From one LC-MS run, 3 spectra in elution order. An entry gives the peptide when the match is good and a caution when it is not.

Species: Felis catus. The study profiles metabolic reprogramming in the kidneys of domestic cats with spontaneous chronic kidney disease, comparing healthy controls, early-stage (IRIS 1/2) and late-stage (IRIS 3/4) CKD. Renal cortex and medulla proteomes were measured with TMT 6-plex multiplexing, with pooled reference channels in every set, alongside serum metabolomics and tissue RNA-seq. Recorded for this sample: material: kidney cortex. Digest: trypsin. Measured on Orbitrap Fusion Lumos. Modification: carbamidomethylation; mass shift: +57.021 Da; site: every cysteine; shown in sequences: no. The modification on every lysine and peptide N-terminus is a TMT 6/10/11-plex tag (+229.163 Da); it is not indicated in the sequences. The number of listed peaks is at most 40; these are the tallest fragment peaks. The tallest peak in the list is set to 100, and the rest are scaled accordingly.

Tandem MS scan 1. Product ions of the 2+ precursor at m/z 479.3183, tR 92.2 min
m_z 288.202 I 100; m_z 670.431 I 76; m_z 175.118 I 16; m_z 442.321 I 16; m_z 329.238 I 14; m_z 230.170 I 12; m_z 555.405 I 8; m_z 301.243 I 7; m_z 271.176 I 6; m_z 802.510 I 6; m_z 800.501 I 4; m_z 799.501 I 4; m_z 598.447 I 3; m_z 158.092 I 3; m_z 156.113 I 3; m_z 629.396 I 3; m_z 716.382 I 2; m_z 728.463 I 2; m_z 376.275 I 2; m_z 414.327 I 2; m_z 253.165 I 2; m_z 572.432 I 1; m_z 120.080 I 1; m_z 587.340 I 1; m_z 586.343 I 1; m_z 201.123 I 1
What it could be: no reliable match
Precursor neutral mass: 956.622 Da

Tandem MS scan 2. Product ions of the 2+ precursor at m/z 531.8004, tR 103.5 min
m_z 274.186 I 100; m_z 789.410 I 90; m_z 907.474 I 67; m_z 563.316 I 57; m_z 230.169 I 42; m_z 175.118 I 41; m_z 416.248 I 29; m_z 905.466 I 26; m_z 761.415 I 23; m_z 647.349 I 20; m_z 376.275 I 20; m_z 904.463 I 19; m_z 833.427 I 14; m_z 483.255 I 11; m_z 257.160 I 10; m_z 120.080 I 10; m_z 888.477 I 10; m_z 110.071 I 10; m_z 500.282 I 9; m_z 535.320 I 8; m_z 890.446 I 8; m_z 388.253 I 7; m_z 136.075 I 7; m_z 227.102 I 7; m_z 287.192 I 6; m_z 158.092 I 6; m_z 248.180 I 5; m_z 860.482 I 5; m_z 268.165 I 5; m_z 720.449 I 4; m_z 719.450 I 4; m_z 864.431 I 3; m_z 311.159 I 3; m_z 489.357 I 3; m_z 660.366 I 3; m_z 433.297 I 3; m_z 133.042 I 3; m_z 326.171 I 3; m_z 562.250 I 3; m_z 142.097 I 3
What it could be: unassigned
Precursor neutral mass: 1061.586 Da

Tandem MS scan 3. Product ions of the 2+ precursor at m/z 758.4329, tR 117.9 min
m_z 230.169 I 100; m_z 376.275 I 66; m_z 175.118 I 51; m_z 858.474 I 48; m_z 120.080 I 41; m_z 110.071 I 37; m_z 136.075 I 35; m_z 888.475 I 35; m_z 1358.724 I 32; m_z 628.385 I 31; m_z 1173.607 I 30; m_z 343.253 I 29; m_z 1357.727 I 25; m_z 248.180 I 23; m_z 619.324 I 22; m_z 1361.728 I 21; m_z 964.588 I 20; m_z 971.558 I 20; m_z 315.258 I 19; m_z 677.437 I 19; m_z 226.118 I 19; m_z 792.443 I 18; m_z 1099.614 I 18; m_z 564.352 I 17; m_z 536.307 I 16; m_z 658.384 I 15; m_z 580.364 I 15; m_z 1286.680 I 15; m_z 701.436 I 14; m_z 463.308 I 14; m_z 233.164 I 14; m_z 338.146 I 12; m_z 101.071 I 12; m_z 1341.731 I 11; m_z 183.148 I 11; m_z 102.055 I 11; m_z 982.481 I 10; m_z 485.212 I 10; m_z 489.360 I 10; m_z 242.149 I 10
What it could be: unassigned
Precursor neutral mass: 1514.851 Da